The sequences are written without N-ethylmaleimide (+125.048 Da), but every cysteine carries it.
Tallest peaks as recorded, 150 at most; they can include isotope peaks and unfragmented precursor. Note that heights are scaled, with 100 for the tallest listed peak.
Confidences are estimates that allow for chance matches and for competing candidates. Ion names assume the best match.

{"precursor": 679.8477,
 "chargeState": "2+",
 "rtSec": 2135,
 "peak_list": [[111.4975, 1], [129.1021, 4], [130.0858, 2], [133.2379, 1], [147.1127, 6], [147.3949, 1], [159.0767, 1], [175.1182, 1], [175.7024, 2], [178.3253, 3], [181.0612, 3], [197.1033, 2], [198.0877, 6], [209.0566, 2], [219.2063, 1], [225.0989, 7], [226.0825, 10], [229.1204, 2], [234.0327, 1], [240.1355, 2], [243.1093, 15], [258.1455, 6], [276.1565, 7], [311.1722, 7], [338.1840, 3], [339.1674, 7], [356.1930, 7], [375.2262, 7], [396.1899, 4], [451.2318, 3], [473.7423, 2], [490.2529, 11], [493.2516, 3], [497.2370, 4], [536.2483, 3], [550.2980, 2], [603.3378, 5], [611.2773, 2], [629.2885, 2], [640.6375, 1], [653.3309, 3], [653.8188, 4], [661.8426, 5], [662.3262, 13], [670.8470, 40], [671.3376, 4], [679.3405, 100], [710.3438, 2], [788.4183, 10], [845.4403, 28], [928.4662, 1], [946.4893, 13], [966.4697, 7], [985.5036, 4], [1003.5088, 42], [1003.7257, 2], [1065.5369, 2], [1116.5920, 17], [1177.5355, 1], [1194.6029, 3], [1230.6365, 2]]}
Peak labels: 147.1127 y_1 | 276.1565 y_2 | 375.2262 y_3 | 490.2529 y_4 | 603.3378 y_5 | 788.4183 y_7 | 845.4403 y_8 | 946.4893 y_9 | 473.7423 y_9²⁺ | 1003.5088 y_10 | 1116.5920 y_11 | 1230.6365 y_12 | 243.1093 b_2 | 356.1930 b_3 | 129.1021 y_1-H2O | 130.0858 y_1-NH3 | 258.1455 y_2-H2O | 985.5036 y_10-H2O | 493.2516 y_10-H2O²⁺ | 225.0989 b_2-H2O | 226.0825 b_2-NH3 | 338.1840 b_3-H2O | 339.1674 b_3-NH3 | 396.1899 b_4-NH3 | 497.2370 b_5-NH3 | 611.2773 b_7-NH3 | 966.4697 b_10-H2O | 1065.5369 b_11-H2O | 670.8470 precursor-H2O²⁺ | 671.3376 precursor-NH3²⁺ | 159.0767 internal-GT | 229.1204 internal-ID
Best candidate: QNLGTGGQIDVEK, probability 0.99
Intensity explained: 62% | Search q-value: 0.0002 | Order not fixed by the main ion series: G7-Q8

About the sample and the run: The study's record names Yarrowia lipolytica and Rhodotorula toruloides. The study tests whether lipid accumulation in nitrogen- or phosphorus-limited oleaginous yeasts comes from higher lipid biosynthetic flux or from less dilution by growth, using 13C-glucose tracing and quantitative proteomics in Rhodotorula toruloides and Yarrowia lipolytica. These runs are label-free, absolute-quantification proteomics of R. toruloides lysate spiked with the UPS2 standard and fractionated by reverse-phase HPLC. The sample: strain: IFO0880; material: cells; method: label-free data-dependent acquisition, Orbitrap Fusion Lumos. Protease for the digest: trypsin. The method of fragmentation was HCD.